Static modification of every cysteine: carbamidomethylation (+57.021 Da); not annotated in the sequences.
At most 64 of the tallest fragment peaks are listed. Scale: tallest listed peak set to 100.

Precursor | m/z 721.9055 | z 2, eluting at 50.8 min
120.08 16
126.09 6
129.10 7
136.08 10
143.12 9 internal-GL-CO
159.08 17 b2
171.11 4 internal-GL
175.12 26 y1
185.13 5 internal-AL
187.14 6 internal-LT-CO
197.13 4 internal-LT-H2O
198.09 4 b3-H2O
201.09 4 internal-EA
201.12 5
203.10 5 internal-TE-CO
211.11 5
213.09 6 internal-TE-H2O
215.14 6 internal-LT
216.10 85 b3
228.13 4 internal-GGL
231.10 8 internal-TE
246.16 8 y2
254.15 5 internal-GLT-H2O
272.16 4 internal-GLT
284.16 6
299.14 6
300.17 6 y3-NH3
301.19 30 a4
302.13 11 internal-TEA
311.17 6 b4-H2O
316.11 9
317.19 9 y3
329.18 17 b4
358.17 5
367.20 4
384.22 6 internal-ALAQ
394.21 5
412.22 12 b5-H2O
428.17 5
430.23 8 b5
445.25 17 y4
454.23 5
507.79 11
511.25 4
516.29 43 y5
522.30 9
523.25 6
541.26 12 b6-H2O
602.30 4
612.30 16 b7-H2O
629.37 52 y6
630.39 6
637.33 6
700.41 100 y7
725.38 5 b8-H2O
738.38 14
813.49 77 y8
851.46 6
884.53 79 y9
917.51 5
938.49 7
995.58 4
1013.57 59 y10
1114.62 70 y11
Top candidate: TGGLTEALALAQAAR (almost certain)
Monoisotopic mass: 1441.7889 Da | Bonds covered: 13 of 14 | Order taken from the database: T1-G2

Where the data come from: Proteins were subjected to digestion with trypsin. Spectra were recorded on Q Exactive using HCD fragmentation.